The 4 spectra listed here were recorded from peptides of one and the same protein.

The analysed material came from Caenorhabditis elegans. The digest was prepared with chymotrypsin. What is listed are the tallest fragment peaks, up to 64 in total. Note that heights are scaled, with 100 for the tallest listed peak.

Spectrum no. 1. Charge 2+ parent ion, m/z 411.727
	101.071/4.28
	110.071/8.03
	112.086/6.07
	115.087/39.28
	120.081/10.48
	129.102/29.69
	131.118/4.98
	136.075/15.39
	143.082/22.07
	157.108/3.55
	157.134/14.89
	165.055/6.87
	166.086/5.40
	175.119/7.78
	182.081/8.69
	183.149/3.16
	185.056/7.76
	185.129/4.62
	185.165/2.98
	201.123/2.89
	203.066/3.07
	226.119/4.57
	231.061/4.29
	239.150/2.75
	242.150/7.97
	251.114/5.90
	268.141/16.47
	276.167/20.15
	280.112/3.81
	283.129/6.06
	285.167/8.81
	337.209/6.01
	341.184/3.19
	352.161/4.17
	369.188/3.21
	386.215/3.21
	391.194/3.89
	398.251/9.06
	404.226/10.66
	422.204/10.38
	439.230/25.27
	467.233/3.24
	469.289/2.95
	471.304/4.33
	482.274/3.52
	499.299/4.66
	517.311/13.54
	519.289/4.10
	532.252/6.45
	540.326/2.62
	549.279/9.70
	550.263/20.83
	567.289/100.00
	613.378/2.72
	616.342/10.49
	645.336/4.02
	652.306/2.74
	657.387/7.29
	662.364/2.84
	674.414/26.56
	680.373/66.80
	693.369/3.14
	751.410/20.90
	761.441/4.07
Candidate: AALQRTY (99%)
Assigned peaks:
101.071 → immonium Q
112.086 → immonium R-NH3
115.087 → a(2)+
136.075 → immonium Y
143.082 → b(2)+
157.134 → int. AL-CO
182.081 → y(1)+
185.129 → int. AL
242.150 → int. LQ
283.129 → y(2)+
285.167 → int. QR
386.215 → int. QRT
398.251 → int. LQR
422.204 → y(3)-NH3+
439.230 → y(3)+
469.289 → int. ALQR
499.299 → int. LQRT
540.326 → b(5)+
549.279 → y(4)-H2O+
550.263 → y(4)-NH3+
567.289 → y(4)+
662.364 → y(5)-H2O+
680.373 → y(5)+
751.410 → y(6)+

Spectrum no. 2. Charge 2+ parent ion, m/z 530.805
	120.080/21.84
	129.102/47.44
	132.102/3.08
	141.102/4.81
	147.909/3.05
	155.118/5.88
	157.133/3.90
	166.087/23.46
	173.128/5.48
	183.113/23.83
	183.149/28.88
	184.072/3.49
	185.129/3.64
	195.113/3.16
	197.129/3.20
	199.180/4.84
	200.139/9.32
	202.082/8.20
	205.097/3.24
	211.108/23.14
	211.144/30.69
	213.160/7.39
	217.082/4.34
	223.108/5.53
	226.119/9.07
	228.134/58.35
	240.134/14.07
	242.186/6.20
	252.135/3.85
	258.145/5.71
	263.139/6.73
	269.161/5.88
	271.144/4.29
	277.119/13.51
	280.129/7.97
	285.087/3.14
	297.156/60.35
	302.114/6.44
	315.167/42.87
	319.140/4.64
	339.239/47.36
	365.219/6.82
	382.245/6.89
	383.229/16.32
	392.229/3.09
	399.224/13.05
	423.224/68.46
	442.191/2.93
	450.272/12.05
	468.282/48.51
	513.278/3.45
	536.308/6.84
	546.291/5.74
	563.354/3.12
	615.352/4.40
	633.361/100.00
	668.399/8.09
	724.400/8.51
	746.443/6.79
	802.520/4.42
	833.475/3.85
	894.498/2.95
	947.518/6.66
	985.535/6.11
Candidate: LNSLPIKEF (99%)
Assigned peaks:
120.080 → immonium F
166.087 → y(1)+
183.149 → int. LP-CO
184.072 → int. NS-H2O
200.139 → a(2)+
202.082 → int. NS
211.108 → b(2)-NH3+
211.144 → int. LP
228.134 → b(2)+
240.134 → int. KE-H2O
242.186 → int. IK
258.145 → int. KE
277.119 → y(2)-H2O+
297.156 → b(3)-H2O+
315.167 → b(3)+
339.239 → int. PIK
423.224 → y(3)+
468.282 → int. PIKE
536.308 → y(4)+
615.352 → y(5)-H2O+
633.361 → y(5)+
746.443 → y(6)+
833.475 → y(7)+
947.518 → y(8)+

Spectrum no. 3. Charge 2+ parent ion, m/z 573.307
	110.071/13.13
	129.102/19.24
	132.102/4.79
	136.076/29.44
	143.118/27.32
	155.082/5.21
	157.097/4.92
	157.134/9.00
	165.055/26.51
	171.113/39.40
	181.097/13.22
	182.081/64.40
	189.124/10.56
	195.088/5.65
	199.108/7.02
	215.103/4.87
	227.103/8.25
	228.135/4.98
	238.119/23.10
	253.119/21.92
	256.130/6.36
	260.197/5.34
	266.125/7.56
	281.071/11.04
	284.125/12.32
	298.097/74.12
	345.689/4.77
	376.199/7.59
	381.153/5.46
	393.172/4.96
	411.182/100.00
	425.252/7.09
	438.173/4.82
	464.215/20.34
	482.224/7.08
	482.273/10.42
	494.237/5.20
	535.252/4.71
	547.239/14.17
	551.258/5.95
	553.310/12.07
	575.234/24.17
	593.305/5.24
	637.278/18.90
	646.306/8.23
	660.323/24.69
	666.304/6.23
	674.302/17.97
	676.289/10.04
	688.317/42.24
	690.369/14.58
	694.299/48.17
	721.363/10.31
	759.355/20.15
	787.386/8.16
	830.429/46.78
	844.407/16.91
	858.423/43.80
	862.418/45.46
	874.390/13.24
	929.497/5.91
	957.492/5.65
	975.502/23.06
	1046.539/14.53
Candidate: VAIGDHAGHVGL (99%)
Assigned peaks:
110.071 → immonium H
132.102 → y(1)+
143.118 → a(2)+
171.113 → b(2)+
189.124 → y(2)+
266.125 → int. HAG
345.689 → y(7)++
381.153 → int. GDHA
425.252 → y(4)+
482.273 → y(5)+
553.310 → y(6)+
593.305 → b(6)+
690.369 → y(7)+
721.363 → b(8)+
787.386 → y(8)-H2O+
830.429 → a(9)+
844.407 → y(9)-H2O+
858.423 → b(9)+
862.418 → y(9)+
929.497 → a(10)+
957.492 → b(10)+
975.502 → y(10)+
1046.539 → y(11)+

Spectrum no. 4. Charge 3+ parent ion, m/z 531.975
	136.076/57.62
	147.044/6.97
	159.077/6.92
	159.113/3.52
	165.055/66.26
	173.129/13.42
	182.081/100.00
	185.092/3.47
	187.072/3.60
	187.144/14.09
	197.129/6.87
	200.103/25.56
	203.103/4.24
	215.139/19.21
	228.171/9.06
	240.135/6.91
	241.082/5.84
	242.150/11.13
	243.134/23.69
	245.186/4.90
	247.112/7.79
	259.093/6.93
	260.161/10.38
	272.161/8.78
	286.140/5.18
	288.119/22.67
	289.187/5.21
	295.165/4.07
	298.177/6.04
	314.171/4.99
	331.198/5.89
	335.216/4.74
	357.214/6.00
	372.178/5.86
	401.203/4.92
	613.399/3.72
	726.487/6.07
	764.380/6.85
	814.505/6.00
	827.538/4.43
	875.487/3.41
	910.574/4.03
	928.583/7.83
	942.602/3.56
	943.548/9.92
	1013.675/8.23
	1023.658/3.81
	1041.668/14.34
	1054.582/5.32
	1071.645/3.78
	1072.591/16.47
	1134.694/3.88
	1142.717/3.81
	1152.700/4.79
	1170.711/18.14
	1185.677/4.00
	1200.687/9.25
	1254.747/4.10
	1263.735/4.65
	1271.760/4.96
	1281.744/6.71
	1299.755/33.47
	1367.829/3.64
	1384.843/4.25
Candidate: VKEKKITTLEEIY (99%)
Assigned peaks:
136.076 → immonium Y
182.081 → y(1)+
228.171 → b(2)+
295.165 → y(2)+
357.214 → b(3)+
372.178 → int. LEE
613.399 → b(5)+
726.487 → b(6)+
827.538 → b(7)+
910.574 → b(8)-H2O+
928.583 → b(8)+
1013.675 → a(9)+
1023.658 → b(9)-H2O+
1041.668 → b(9)+
1142.717 → a(10)+
1152.700 → b(10)-H2O+
1170.711 → b(10)+
1271.760 → a(11)+
1281.744 → b(11)-H2O+
1299.755 → b(11)+

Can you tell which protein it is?
Small ribosomal subunit protein uS5 (rps-2, P51403).

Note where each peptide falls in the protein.
VKEKKITTLEEIY (67-79), LNSLPIKEF (80-88), VAIGDHAGHVGL (124-135), AALQRTY (238-244).

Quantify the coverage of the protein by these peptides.
15% of the protein: 41 of 272 residues.